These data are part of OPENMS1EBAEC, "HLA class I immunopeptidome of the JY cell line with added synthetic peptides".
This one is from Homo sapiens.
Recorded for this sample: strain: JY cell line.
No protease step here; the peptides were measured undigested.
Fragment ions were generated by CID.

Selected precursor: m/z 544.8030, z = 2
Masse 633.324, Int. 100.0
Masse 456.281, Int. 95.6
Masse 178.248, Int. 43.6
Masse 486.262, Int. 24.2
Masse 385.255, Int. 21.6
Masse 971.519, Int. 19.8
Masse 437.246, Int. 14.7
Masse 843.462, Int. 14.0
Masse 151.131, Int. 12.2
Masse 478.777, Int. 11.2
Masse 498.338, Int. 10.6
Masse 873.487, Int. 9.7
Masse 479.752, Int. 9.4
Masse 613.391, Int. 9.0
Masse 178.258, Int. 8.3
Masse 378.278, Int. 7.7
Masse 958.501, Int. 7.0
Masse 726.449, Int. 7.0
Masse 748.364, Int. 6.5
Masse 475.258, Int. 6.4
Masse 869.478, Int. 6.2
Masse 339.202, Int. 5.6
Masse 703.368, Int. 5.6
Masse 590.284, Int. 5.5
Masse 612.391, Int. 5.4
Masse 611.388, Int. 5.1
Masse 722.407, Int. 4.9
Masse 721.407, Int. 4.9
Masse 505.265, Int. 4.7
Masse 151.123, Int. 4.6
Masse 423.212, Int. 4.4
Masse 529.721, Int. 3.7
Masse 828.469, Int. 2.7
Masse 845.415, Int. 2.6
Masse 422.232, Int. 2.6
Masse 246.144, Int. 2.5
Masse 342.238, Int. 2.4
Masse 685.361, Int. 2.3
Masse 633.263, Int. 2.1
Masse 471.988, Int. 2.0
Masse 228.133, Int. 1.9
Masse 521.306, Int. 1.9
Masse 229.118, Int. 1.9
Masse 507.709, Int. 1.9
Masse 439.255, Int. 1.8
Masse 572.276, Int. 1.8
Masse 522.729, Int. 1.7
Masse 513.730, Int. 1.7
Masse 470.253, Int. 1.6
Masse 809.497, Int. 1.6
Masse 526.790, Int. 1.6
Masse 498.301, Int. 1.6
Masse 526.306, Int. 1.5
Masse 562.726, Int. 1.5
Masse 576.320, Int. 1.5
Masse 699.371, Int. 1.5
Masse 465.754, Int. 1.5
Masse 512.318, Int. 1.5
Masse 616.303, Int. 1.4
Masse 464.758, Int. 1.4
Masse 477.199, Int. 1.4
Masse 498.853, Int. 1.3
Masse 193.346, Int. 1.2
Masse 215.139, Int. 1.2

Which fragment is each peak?
246.144 (y2); 456.281 (y4); 699.371 (y6); 505.265 (b4); 633.324 (b5); 843.462 (b7); 971.519 (b8); 228.133 (y2-H2O); 229.118 (y2-NH3); 439.255 (y4-NH3); 616.303 (b5-NH3); 339.202 (int. QPL)

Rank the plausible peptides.
LLYDQPLQV
Assignment confidence: 99%
Likely interfering peptide: RLLEVPVM(+15.99)L/2 at m/z 543.32, with 475.258 (y4); 512.318 (b4); 611.388 (b5); 703.368 (y6)